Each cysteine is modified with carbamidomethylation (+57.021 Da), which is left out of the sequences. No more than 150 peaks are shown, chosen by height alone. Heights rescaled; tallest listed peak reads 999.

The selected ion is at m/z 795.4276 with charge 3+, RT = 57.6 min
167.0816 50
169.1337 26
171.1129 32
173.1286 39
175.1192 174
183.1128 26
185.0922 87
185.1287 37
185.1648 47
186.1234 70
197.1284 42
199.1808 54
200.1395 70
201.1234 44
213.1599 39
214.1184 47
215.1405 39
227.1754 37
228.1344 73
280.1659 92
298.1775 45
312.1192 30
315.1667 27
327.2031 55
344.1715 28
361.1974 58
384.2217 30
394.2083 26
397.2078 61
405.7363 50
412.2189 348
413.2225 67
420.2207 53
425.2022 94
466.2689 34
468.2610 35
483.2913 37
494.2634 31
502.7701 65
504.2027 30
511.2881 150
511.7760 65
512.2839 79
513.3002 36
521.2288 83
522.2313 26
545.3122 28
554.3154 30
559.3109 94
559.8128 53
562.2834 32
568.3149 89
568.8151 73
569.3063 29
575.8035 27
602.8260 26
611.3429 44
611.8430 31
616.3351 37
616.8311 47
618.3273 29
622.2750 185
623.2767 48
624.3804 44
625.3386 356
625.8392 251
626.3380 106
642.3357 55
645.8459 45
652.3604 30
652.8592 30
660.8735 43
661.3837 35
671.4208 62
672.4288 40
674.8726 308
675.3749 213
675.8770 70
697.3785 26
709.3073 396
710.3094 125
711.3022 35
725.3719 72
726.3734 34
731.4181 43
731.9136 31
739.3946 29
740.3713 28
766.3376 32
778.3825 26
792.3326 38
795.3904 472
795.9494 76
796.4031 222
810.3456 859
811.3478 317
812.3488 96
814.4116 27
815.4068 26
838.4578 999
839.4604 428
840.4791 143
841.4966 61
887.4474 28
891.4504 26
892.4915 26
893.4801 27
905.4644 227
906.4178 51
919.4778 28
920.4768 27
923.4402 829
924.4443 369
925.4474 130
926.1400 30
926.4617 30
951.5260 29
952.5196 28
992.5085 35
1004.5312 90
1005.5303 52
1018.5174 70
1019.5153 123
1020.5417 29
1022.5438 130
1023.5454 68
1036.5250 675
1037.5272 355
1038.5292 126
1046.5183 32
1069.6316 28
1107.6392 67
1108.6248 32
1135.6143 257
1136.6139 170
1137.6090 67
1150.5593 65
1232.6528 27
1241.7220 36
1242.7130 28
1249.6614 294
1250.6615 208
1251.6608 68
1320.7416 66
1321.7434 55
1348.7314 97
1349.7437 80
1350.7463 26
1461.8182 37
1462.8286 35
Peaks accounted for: 175.1192 is y1 +R | 361.1974 is y2 +W | 521.2288 is y3 +C | 622.2750 is y4 +T | 709.3073 is y5 +S | 810.3456 is y6 +T | 923.4402 is y7 +L | 1036.5250 is y8 +L | 725.3719 is y12²⁺ | 171.1129 is b2 +LG | 513.3002 is b4 +WR | 642.3357 is b5 +E | 739.3946 is b6 +P | 838.4578 is b7 +V | 468.2610 is b8²⁺ +P | 1022.5438 is b9 +S | 511.7760 is b9²⁺ | 1135.6143 is b10 +L | 568.3149 is b10²⁺ | 1249.6614 is b11 +N | 625.3386 is b11²⁺ | 1348.7314 is b12 +V | 674.8726 is b12²⁺ | 1461.8182 is b13 +L | 731.4181 is b13²⁺ | 344.1715 is y2-NH3 | 504.2027 is y3-NH3 | 906.4178 is y7-NH3 | 1018.5174 is y8-H2O | 1004.5312 is b9-H2O | 502.7701 is b9-H2O²⁺ | 559.3109 is b10-H2O²⁺ | 1232.6528 is b11-NH3 | 616.3351 is b11-H2O²⁺ | 616.8311 is b11-NH3²⁺ | 1320.7416 is a12 | 167.0816 is int(PS-H2O) | 169.1337 is int(PV-CO) | 173.1286 is int(SL-CO) | 183.1128 is int(SL-H2O) | 185.0922 is int(PS) | 185.1648 is int(VL-CO) | 186.1234 is int(NV-CO) | 197.1284 is int(PV) | 199.1808 is int(LL-CO) | 200.1395 is int(LN-CO) | 201.1234 is int(SL) | 213.1599 is int(VL) | 214.1184 is int(NV) | 215.1405 is int(LT) | 227.1754 is int(LL) | 228.1344 is int(LN) | 280.1659 is int(PSL-H2O) | 298.1775 is int(PSL) | 315.1667 is int(SLN) | 327.2031 is int(LNV) | 412.2189 is int(PSLN) | 511.2881 is int(PSLNV) | 413.2225 is int(PSLN) 13C | 522.2313 is y3 13C | 559.8128 is b10-H2O²⁺ 13C | 568.8151 is b10²⁺ 13C | 623.2767 is y4 13C | 625.8392 is b11²⁺ 13C | 626.3380 is b11²⁺ 13C2 | 675.3749 is b12²⁺ 13C | 675.8770 is b12²⁺ 13C2 | 710.3094 is y5 13C | 731.9136 is b13²⁺ 13C | 811.3478 is y6 13C | 812.3488 is y6 13C2 | 839.4604 is b7 13C | 924.4443 is y7 13C | 925.4474 is y7 13C2 | 1005.5303 is b9-H2O 13C | 1023.5454 is b9 13C | 1037.5272 is y8 13C | 1038.5292 is y8 13C2 | 1136.6139 is b10 13C | 1137.6090 is b10 13C2 | 1250.6615 is b11 13C | 1251.6608 is b11 13C2 | 1321.7434 is a12 13C | 1349.7437 is b12 13C | 1350.7463 is b12 13C2 | 1462.8286 is b13 13C
Assignment: LGWREPVPSLNVLLTSTCWR
Conf.: high
Molecular formula: C108H170N30O29S; Mass error: +5.8 ppm; Share of listed intensity explained: 78%; Bond coverage: 17 of 19; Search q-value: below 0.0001; Protein: Phosphoketolase (FRAAL3470, Q0RK45); Protein's organism: Frankia alni; Precursor neutral mass: 2383.261 Da; Residues whose order the peaks leave open: L1-G2, W3-R4

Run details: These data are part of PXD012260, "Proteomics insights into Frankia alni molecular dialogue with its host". The sample was obtained from Frankia alni ACN14a. Conditions of this sample: strain: ACN14a. Protease for the digest: trypsin. The mass spectrometer was Q Exactive.